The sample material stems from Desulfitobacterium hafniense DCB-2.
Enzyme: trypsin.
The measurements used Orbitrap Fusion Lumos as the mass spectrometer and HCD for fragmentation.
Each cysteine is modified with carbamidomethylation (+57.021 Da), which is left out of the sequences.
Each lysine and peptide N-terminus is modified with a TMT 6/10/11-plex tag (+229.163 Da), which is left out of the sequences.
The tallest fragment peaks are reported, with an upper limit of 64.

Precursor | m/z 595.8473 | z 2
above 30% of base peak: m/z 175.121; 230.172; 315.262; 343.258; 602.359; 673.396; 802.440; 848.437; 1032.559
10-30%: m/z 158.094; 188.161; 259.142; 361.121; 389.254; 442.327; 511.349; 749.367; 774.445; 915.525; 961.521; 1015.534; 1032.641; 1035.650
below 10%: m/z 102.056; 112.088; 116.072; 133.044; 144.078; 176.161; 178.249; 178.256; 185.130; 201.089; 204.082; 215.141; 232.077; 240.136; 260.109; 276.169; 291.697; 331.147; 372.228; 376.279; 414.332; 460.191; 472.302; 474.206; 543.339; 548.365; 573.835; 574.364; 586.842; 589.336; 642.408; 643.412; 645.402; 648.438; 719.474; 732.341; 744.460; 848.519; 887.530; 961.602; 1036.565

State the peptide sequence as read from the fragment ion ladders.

Given a precursor m/z of 595.8473 and a charge of 2+, the neutral mass equals 1189.680 Da.

y-ion series, C-terminus onward, starting at 19.018 (water plus a proton):
y1 175.121: +156.103 = R
y2 276.169: +101.048 = T
y3 389.254: +113.085 = L/I
y5 589.336: +200.082 = perhaps A + E (order unknown)
y6 749.367: +160.031 = C(+57.02)
y7 848.437: +99.070 = V
The last y ion falls 342.25 short of MH+, which corresponds to L/I with the terminal +229.16

From a start of one proton (1.007), the b ions read from the N-terminal end:
b1 343.258: +342.251 = L/I with the terminal +229.16
b2 442.327: +99.069 = V
b3 602.359: +160.032 = C(+57.02)
b4 673.396: +71.037 = A
b5 802.440: +129.044 = E
b6 915.525: +113.085 = L/I
Delta (MH+ - H2O - last b): 257.15 = perhaps R + T (order unknown)

The matched peptide reads LVCAEITR and has a calculated mass of 1189.669 Da. The mass differences alone cannot distinguish L from I.

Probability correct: 0.99
Assignments:
102.06 → immonium E
112.09 → immonium R-NH3
133.04 → immonium C(cam)
158.09 → y1-NH3
175.12 → y1
201.09 → AE internal
204.08 → CA-CO internal
215.14 → IT internal
230.17 → cleaved tag
232.08 → CA internal
259.14 → y2-NH3
260.11 → VC internal
276.17 → y2
315.26 → a1
331.15 → VCA internal
343.26 → b1
361.12 → CAE internal
372.23 → y3-NH3
389.25 → y3
414.33 → a2
442.33 → b2
460.19 → VCAE internal
474.21 → CAEI internal
574.36 → a3
586.84 → precursor-H2O²⁺
589.34 → y5
602.36 → b3
645.40 → a4
673.40 → b4
732.34 → y6-NH3
749.37 → y6
774.45 → a5
802.44 → b5
848.44 → y7
887.53 → a6
915.53 → b6